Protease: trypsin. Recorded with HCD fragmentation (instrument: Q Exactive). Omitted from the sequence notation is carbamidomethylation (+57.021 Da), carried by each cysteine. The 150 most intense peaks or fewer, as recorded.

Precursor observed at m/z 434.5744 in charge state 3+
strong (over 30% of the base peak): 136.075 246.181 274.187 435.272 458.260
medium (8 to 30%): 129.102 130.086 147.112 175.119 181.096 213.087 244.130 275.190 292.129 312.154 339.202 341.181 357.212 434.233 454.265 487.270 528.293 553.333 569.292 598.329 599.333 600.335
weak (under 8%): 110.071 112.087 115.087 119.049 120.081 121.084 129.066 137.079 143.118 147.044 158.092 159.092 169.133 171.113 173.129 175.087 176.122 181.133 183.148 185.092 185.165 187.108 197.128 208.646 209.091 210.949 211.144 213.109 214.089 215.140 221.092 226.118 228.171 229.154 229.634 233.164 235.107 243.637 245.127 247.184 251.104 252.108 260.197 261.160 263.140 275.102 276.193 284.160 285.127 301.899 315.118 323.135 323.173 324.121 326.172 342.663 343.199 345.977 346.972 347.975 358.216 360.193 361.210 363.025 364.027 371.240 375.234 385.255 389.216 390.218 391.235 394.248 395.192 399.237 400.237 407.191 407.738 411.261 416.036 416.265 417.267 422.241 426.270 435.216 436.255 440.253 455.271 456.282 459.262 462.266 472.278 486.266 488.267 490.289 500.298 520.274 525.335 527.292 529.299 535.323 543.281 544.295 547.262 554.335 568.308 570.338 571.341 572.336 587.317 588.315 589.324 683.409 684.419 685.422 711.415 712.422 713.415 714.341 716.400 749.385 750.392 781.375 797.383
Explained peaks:
129.102 → y1-H2O
130.086 → y1-NH3
136.075 → Imm-Y
137.079 → Imm-Y isotope
147.112 → y1
169.133 → int. PV-CO
183.148 → int. IP-CO
185.092 → int. PD-CO
197.128 → int. PV
211.144 → int. IP
213.087 → int. PD
214.089 → int. PD isotope
226.118 → b2-H2O
228.171 → y2-H2O
229.154 → y2-NH3
229.634 → y4++
244.130 → b2
246.181 → y2
247.184 → y2 isotope
263.140 → int. VY
292.129 → int. YQ
312.154 → int. PDV
326.172 → int. DIP
339.202 → b3-H2O
343.199 → y3-H2O
357.212 → b3
358.216 → b3 isotope
360.193 → int. PVY
361.210 → y3
426.270 → a4
436.255 → b4-H2O
440.253 → y4-H2O
454.265 → b4
455.271 → b4 isotope
458.260 → y4
459.262 → y4 isotope
525.335 → a5
535.323 → b5-H2O
553.333 → b5
554.335 → b5 isotope
568.308 → y5-H2O
569.292 → y5-NH3
587.317 → y10++
716.400 → b6
749.385 → y6
750.392 → y6 isotope
Proposed peptide: KDIPVYQPDVK 99%
PTMs: none
Calculated mass: 1300.7027 Da
Precursor error: -1.0 ppm
Backbone bonds with an ion: 10 of 10
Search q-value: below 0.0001